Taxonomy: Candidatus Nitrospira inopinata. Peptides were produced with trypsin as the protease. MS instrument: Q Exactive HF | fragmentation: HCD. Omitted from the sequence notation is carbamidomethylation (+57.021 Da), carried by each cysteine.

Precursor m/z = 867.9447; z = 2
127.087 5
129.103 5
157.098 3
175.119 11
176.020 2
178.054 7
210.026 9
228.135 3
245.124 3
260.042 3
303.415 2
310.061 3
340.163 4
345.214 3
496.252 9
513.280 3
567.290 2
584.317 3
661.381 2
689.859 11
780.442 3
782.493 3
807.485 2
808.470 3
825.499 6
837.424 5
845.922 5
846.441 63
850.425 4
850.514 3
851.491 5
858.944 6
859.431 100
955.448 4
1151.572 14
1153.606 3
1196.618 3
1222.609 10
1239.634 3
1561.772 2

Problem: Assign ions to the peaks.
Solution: y1 at 175.119 | y4 at 496.252 | y8 at 955.448 | y10 at 1151.572 | y11 at 1222.609 | y12++ at 689.859 | b1 at 157.098 | b2 at 228.135 | b4 at 513.280 | b5 at 584.317 | b7 at 780.442 | b11 at 1239.634 | y2-NH3 at 245.124 | y14-NH3 at 1561.772 | b5-NH3 at 567.290 | a1 at 129.103 | precursor-H2O++ at 858.944 | precursor-NH3++ at 859.431

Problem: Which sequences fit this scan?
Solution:
* [Carbamyl]-IAERAPVTTQESFSR, probability 0.85